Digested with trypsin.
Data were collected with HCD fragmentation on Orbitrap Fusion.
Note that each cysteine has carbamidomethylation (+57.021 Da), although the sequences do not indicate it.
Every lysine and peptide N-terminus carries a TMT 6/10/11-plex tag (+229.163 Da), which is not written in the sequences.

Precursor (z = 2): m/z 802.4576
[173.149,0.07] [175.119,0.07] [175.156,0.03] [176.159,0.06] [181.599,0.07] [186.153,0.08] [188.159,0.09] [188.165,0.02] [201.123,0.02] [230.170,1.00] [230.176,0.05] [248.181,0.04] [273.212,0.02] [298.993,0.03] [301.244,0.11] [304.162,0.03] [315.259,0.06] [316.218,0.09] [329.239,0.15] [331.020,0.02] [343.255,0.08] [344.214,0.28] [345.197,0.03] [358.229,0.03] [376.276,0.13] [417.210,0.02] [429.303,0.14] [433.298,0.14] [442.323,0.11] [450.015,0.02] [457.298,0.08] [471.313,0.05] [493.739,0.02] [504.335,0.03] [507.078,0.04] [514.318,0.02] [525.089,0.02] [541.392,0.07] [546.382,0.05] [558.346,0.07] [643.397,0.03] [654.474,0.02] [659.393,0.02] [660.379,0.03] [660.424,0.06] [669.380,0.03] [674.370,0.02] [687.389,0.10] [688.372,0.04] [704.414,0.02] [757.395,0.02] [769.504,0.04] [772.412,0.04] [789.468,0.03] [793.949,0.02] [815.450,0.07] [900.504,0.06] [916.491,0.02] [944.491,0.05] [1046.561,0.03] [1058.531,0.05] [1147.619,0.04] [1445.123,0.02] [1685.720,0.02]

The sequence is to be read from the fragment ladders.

With m/z 802.4576 and charge 2+, the precursor has a neutral mass of 1602.901 Da.

With water plus a proton (19.018) as the starting point, the y ladder from the C-terminus reads:
y1 376.276: +357.258 = K(+229.16)
y2 433.298: +57.022 = G
y3 546.382: +113.084 = L/I
y4 660.424: +114.042 = N
y5 789.468: +129.044 = E
y7 1046.561: +257.093 = tentatively C(+57.02) + P, or E + Q, order unknown
y8 1147.619: +101.058 = T
What remains between the final y ion and the whole peptide (MH+)? 456.29 = tentatively A + R, or L/I + N, or Q + V, after taking off the terminal +229.16, order unknown

b series (read from the N-terminus; start 1.007, a proton):
b1 344.214: +343.207 = N with the terminal +229.16
b2 457.298: +113.084 = L/I
b3 558.346: +101.048 = T
b4 687.389: +129.043 = E
b5 815.450: +128.061 = Q
b6 944.491: +129.041 = E
b7 1058.531: +114.040 = N
From the last b ion up to MH+ less water: 527.37 = an open gap

We match the spectrum to NITEQENLGK, calculated mass 1602.898 Da. The steps do not tell L from I, so the letters chosen there are not shown by the ladders.

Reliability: very strong
Explained peaks: 376.276 is y1 | 433.298 is y2 | 546.382 is y3 | 660.424 is y4 | 789.468 is y5 | 1046.561 is y7 | 1147.619 is y8 | 344.214 is b1 | 457.298 is b2 | 558.346 is b3 | 687.389 is b4 | 815.450 is b5 | 944.491 is b6 | 1058.531 is b7 | 643.397 is y4-17 | 900.504 is y6-17 | 669.380 is b4-18 | 316.218 is a1 | 429.303 is a2 | 659.393 is a4 | 916.491 is a6 | 793.949 is p-17^2 | 230.170 is intact tag